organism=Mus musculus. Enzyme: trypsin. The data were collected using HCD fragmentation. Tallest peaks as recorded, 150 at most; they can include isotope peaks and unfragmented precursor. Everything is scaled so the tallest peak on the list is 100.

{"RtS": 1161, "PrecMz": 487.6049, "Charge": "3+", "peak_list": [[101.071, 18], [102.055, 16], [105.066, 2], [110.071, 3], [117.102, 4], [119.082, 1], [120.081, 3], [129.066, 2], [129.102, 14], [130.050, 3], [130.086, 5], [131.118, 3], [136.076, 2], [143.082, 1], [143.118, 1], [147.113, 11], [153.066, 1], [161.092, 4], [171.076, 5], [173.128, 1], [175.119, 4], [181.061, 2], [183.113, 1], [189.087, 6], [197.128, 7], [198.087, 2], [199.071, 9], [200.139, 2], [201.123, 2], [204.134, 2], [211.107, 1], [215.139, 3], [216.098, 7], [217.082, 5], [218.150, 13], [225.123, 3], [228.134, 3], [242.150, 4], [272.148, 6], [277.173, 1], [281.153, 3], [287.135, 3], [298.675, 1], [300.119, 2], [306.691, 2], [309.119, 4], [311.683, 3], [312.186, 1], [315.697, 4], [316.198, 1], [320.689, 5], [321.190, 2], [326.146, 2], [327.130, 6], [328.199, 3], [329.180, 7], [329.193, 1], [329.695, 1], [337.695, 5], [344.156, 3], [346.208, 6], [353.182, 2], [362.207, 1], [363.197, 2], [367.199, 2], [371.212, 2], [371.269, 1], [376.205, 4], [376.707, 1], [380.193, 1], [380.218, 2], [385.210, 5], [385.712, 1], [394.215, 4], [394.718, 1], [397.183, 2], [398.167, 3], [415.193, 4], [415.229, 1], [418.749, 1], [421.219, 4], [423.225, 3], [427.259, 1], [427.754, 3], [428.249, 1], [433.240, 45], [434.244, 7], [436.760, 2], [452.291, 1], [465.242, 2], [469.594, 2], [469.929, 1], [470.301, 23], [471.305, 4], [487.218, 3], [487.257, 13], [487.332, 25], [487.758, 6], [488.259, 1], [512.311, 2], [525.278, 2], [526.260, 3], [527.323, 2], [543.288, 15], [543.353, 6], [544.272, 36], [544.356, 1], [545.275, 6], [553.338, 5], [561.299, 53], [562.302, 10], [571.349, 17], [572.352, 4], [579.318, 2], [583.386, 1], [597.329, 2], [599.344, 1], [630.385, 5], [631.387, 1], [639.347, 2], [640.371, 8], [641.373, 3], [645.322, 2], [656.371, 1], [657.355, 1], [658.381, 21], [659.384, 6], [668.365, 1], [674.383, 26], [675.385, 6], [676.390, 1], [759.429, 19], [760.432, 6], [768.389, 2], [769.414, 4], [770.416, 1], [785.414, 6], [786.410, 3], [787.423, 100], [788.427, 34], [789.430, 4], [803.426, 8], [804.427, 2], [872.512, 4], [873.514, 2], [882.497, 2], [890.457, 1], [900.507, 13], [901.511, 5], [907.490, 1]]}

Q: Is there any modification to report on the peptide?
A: No, nothing to report.

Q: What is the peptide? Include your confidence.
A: LTVEKSELWVEK - 95%

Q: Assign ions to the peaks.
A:
m/z 102.06: imm. E
m/z 129.10: y1-H2O
m/z 130.09: y1-NH3
m/z 147.11: y1
m/z 173.13: internal-TV-CO
m/z 183.11: internal-TV-H2O
m/z 189.09: internal-SE-CO
m/z 197.13: b2-H2O
m/z 199.07: internal-SE-H2O
m/z 201.12: internal-TV
m/z 215.14: b2
m/z 217.08: internal-SE
m/z 272.15: y4-H2O^2
m/z 277.17: b5-H2O^2
m/z 281.15: y4^2
m/z 320.69: b6-H2O^2
m/z 321.19: b6-H2O^2 iso1
m/z 329.18: y5-NH3^2
m/z 329.70: b6^2
m/z 337.70: y5^2
m/z 385.21: b7-H2O^2
m/z 385.71: b7-H2O^2 iso1
m/z 394.22: b7^2
m/z 394.72: b7^2 iso1
m/z 543.29: y4-H2O
m/z 543.35: a5
m/z 544.27: y4-NH3
m/z 544.36: a5 iso1
m/z 545.28: y4-NH3 iso1
m/z 553.34: b5-H2O
m/z 561.30: y4
m/z 562.30: y4 iso1
m/z 571.35: b5
m/z 572.35: b5 iso1
m/z 630.39: a6
m/z 631.39: a6 iso1
m/z 640.37: b6-H2O
m/z 641.37: b6-H2O iso1
m/z 656.37: y5-H2O
m/z 657.36: y5-NH3
m/z 658.38: b6
m/z 659.38: b6 iso1
m/z 674.38: y5
m/z 675.39: y5 iso1
m/z 676.39: y5 iso2
m/z 759.43: a7
m/z 760.43: a7 iso1
m/z 769.41: b7-H2O
m/z 770.42: b7-H2O iso1
m/z 785.41: y6-H2O
m/z 787.42: b7
m/z 788.43: b7 iso1
m/z 789.43: b7 iso2
m/z 803.43: y6
m/z 804.43: y6 iso1
m/z 872.51: a8
m/z 873.51: a8 iso1
m/z 882.50: b8-H2O
m/z 890.46: y7
m/z 900.51: b8
m/z 901.51: b8 iso1

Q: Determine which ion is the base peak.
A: At m/z 787.423 the ion is b7, which denotes the first 7 residues (LTVEKSE), charge 1+.

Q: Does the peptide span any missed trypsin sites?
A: 1: after K5.

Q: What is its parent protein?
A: Inositol 1,4,5-trisphosphate-gated calcium channel ITPR2 (Itpr2, Q9Z329), residues 1121 to 1132.

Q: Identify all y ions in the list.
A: y1, y4, y5, y6 and y7.